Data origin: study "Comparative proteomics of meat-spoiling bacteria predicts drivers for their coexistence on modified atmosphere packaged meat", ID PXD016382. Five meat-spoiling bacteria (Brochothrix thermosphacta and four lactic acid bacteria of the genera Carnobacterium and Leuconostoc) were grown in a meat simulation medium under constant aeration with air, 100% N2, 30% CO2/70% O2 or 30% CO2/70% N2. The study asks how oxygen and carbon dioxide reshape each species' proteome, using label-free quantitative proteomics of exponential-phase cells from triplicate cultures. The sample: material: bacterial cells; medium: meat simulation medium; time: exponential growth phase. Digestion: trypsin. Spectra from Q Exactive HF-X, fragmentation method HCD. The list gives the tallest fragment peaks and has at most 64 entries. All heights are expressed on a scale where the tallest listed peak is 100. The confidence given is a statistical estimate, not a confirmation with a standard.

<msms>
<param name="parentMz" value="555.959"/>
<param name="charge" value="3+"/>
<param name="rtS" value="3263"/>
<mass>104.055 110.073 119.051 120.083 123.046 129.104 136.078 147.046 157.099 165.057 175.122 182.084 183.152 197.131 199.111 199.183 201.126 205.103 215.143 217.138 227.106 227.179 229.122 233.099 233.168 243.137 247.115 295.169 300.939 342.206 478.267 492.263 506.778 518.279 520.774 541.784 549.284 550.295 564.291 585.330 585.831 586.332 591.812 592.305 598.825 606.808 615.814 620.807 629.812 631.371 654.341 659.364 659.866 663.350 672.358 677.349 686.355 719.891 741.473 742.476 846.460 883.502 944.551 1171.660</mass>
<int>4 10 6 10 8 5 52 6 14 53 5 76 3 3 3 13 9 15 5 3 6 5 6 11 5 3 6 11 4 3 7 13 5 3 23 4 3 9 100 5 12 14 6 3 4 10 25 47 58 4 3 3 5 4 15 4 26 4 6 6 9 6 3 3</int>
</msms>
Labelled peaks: 564.291 is b11++, 182.084 is y1+, 629.812 is b12++, 136.078 is Y immonium, 620.807 is b12-H2O++, 686.355 is b13++, 520.774 is b10++, 199.183 is internal LL-CO, 492.263 is b9++, 295.169 is y2+, 110.073 is H immonium, 120.083 is F immonium, 846.460 is b8+, 201.126 is internal LS, 227.179 is internal LL, 677.349 is b13-H2O++, 631.371 is b5+, 104.055 is M immonium, 518.279 is b4+
Interpretation: DRFVLSAGHGSMLLY, 0.99
Chemical formula: C75H116N20O21S
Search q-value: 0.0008
Precursor neutral mass: 1664.855 Da